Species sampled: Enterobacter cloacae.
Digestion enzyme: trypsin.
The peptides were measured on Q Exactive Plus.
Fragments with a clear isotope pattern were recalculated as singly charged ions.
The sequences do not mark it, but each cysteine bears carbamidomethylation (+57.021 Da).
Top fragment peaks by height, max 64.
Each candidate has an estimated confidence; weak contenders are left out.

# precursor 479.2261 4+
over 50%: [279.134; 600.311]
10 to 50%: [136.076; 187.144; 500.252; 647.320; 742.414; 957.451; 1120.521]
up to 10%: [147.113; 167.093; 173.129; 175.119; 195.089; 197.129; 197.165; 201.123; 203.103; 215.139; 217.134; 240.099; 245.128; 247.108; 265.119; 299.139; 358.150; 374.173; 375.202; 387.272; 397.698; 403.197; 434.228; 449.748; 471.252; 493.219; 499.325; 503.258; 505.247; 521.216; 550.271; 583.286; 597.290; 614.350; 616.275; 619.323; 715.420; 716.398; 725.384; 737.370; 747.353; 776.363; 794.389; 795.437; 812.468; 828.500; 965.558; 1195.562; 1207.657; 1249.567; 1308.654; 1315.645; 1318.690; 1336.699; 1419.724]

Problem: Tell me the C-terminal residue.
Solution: Arginine (R)

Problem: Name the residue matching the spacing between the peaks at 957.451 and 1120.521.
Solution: A gap of 163.070 fits tyrosine (Y), residue mass 163.063.

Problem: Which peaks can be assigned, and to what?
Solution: immonium Y 136.076; int GH-CO 167.093; y1 175.119; int GH 195.089; int PF-CO 217.134; int PF 245.128; a2 265.119; int YGH 358.150; y9^3 374.173; y3 375.202; b6^2 397.698; b3-H2O 403.197; b4-H2O 500.252; y4 503.258; int YYGH 521.216; y5-NH3 583.286; y5 600.311; y10-H2O^2 616.275; b5-H2O 647.320; y6 737.370; y12^2 747.353; b6-H2O 776.363; b6 794.389; b7 957.451; b8 1120.521; y10 1249.567

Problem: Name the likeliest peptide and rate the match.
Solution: EYKPFEYYGHPQAER - confident, 99%